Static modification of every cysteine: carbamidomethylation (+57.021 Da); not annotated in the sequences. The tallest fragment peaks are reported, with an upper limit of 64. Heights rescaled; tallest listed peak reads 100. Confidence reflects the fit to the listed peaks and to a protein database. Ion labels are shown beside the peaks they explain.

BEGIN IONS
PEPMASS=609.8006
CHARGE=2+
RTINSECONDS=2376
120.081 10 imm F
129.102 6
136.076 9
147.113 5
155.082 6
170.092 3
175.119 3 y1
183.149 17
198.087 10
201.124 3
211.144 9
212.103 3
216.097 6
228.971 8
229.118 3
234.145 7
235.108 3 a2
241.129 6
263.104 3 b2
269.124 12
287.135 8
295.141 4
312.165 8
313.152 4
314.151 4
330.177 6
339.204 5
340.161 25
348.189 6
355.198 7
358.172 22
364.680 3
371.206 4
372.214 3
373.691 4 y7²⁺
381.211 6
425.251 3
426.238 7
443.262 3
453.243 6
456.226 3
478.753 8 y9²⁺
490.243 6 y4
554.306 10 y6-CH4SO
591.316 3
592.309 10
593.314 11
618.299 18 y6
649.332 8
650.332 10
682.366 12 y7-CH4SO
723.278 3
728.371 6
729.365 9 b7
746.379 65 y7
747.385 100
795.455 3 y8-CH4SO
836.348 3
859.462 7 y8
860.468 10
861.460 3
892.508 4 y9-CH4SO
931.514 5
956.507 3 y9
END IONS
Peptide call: FDPLQGAPM[Oxidation]AR
Certainty: probable
Monoisotopic mass: 1217.5863 Da; Explained intensity: 29%; Cleavages seen: 6 of 10; Precursor neutral mass: 1217.587 Da
Probably mixed in: GGTAAIPGPFGSGK, charge 2, m/z 608.82; its peaks: y1 147.113, b3 216.097, b4 287.135, y4 348.189, b5 358.172, y6 592.309, y7 649.332

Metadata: Recorded for this sample: organism: Metallosphaera javensis and Candidatus Micrarchaeota ARM-1; material: whole cells; treatment: co-culture with symbiont ARM-1. The peptides result from digestion with trypsin. Mass spectrometer Orbitrap Exploris 480, fragmentation HCD.